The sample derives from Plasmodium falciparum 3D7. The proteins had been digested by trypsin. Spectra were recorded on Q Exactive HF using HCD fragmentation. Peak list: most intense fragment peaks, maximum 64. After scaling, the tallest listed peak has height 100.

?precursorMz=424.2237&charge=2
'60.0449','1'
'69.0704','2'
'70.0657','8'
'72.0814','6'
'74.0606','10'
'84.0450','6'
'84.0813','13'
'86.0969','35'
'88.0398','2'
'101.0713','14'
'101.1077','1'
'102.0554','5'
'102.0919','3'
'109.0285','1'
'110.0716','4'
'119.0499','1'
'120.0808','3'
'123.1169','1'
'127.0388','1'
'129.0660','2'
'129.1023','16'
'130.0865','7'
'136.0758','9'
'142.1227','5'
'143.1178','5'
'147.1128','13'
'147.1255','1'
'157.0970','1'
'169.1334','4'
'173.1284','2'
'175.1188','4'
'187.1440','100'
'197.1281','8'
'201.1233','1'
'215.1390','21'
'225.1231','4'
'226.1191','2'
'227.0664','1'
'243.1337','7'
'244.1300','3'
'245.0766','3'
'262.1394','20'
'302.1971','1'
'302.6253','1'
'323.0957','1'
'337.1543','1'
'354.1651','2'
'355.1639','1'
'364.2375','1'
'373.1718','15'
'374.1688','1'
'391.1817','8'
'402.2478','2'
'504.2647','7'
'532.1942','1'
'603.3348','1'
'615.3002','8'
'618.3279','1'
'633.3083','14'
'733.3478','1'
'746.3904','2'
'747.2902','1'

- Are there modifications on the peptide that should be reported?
  Modifications to report: none.

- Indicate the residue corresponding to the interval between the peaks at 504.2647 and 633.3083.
  The step is 129.0436; glutamate (E) has residue mass 129.0426 and matches it.

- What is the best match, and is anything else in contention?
  TIEIEDK - firm

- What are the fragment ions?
  147.1128 y1 | 262.1394 y2 | 391.1817 y3 | 504.2647 y4 | 633.3083 y5 | 746.3904 y6 | 215.1390 b2 | 129.1023 y1-H2O | 130.0865 y1-NH3 | 244.1300 y2-H2O | 373.1718 y3-H2O | 615.3002 y5-H2O | 197.1281 b2-H2O | 74.0606 a1 | 187.1440 a2 | 225.1231 IE-H2O internal | 227.0664 ED-H2O internal | 243.1337 IE internal | 245.0766 ED internal | 84.0450 immonium E-H2O | 84.0813 immonium K-NH3 | 86.0969 immonium L/I | 88.0398 immonium D | 101.1077 immonium K | 102.0554 immonium E

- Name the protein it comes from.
  Ras-related protein Rab-1B (PF3D7_0512600, A0A5K1K8H7), residues 49 to 55; the same sequence is also encoded elsewhere (other genes: 1).